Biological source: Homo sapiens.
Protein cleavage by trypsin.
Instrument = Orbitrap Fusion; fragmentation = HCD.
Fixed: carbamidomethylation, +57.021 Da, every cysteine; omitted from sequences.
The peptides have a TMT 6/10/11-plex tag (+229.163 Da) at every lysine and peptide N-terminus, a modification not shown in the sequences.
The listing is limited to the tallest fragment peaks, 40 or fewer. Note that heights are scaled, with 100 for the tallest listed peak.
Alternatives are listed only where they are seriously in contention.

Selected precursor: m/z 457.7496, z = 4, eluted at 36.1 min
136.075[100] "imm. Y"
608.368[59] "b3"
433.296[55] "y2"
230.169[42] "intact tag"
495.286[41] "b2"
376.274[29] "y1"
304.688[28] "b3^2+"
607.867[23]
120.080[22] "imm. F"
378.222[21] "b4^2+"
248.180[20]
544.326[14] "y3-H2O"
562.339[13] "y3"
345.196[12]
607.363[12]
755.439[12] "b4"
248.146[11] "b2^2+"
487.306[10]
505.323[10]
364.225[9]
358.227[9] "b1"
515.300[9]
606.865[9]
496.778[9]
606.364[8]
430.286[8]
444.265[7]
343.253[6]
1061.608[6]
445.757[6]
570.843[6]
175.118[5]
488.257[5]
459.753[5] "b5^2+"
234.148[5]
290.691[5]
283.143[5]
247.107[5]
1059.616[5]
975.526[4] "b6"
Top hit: QHLFYGQYEGK - 0.99
Mods: only the fixed ones | Elemental formula: C80[13C]8H128N18[15N]2O22 | Theoretical neutral mass: 1826.9721 Da | Bonds covered: 9 of 10 | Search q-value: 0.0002 | Species: Homo sapiens